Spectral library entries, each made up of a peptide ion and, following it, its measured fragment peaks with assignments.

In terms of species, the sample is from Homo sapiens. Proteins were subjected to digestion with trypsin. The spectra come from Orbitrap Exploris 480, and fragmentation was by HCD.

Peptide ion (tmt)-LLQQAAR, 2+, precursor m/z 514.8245
110.071   31
112.087   11 imm. R-NH3
113.071   3
114.066   7
115.087   11
116.016   3
116.071   12
120.081   15
133.043   8
136.075   5
158.092   21 y1-NH3
159.092   4
173.149   4
175.119   74 y1
186.153   5
188.160   7
229.129   14 y2-NH3
229.165   3
230.170   100 intact tag
240.098   5
242.150   7
246.156   6 y2
248.180   24
257.123   5
292.702   18
300.167   5 y3-NH3
301.212   6
311.134   5
315.258   20 a1
317.194   6 y3
343.254   36 b1
356.731   6
376.276   23
428.229   6 y4-NH3
428.343   3 a2
445.249   8 y4
447.312   13
456.338   40 b2
468.271   8
473.367   8
509.287   4
524.827   4
556.291   4
556.402   5 a3
572.394   6
573.308   12 y5
584.395   47 b3
601.426   10
684.459   6 a4
686.393   37 y6
712.454   37 b4
739.484   4
755.494   5 a5
766.467   3 b5-NH3
783.490   26 b5
799.478   18
801.493   4
853.500   5
854.510   17
856.501   7
870.517   25
871.516   76
872.517   87
874.522   71
Assignment confidence: firm, 99%

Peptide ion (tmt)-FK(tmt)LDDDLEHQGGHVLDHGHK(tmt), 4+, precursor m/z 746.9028
110.071   100 imm. H
167.093   10
230.170   65 intact tag
248.183   9
257.170   10 y2++
354.210   36 y4++
376.276   57 y1
411.725   14 y5++
468.269   9 y6++
481.805   25 b4++
513.334   46 y2
517.800   9 y7++
539.323   21 b5++
570.355   74 y3
579.287   11
586.311   11 b11+++
596.836   50 b6++
605.322   14 b12+++
635.996   9
636.338   14
641.675   59
651.006   41 b13+++
653.375   10 b7++
675.035   12
684.360   12
698.867   12 y11-NH3++
699.369   15 y11-NH3++ M+1
703.897   10
707.416   53 y4
715.882   12
717.387   8
717.892   45 b8++
742.405   13 precursor-H2O++++
742.654   18 precursor-NH3++++
742.901   20 precursor-NH3++++ M+1
748.950   11
760.069   15 b16+++
772.418   14
775.917   12 y12++
786.426   18 b9++
786.935   23 b9++ M+1
794.945   9
822.440   30 y5
850.458   13 b10++
878.968   8 b11++
896.960   12 y14++
898.956   8 b12-NH3++
907.480   20 b12++
935.527   29 y6
937.493   11
942.825   11
943.488   29
944.512   12
954.498   10 y15++
962.012   16
976.004   14 b13++
1034.599   15 y7
1077.644   9 b5
1082.079   9 b15++
1139.593   15 b16++
1192.662   20 b6
1336.691   11
1434.792   15 b8
1435.793   17 b8 M+1
Assignment confidence: firm, 99%

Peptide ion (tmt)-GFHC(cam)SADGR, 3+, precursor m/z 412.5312
110.071   100 imm. H
112.087   4 imm. R-NH3
113.071   1
115.087   3
116.017   4
116.070   4
120.081   4 imm. F
133.043   25 imm. C(cam)
140.081   1
157.061   2
158.093   8 y1-NH3
159.076   2 internal SA
172.108   2
173.092   2
175.055   1
175.119   10 y1
176.156   1
215.114   5 y2-NH3
220.075   2 internal C(cam)S-CO
227.840   3
227.864   1
230.170   9 intact tag
232.140   44 y2
248.071   2 internal C(cam)S
248.180   7
249.189   1
259.197   3 a1
269.124   2
272.166   21
286.163   5 b3++
287.191   20 b1
287.228   2
294.676   3
298.099   1 internal HC(cam)
301.097   3 internal C(cam)SA-H2O
312.130   2
317.199   1
319.107   2 internal C(cam)SA
320.676   4
330.142   3 y3-NH3
347.169   4 y3
352.182   6
364.193   2
376.278   2
384.283   1
389.666   1
401.668   2 y7++
402.247   2
406.198   2
406.265   38 a2
418.203   6 y4
433.261   3
434.260   54 b2
487.222   1 y5-H2O
505.236   24 y5
543.324   12 a3
556.244   3
571.320   14 b3
574.262   1
647.259   2 y6-H2O
648.246   3 y6-NH3
665.266   16 y6
898.874   1
1066.681   1
Assignment confidence: firm, 99%